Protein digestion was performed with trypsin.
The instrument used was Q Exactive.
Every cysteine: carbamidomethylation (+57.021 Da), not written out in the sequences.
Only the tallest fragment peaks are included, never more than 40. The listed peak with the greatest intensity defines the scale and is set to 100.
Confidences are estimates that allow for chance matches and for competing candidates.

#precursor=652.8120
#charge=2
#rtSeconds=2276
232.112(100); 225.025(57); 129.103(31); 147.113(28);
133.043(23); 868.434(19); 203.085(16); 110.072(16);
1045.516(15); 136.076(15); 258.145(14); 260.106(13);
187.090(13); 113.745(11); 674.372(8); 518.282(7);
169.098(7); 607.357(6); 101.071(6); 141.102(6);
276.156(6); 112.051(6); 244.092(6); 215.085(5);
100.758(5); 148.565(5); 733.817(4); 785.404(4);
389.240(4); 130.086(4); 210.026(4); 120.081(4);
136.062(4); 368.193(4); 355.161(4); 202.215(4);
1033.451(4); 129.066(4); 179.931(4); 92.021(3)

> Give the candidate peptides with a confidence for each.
{"CVDQQGVEIEK": "99%"}

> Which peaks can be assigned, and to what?
147.11 y1+
276.16 y2+
389.24 y3+
518.28 y4+
674.37 y6+
1045.52 y9+
260.11 b2+
129.10 y1-H2O+
130.09 y1-NH3+
258.15 y2-H2O+
785.40 y7-NH3+
133.04 a1+
232.11 a2+
244.09 DQ internal
101.07 Q immonium

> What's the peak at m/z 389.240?
The signal at m/z 389.240 is annotated y3+: the last 3 residues (IEK), charge 1+.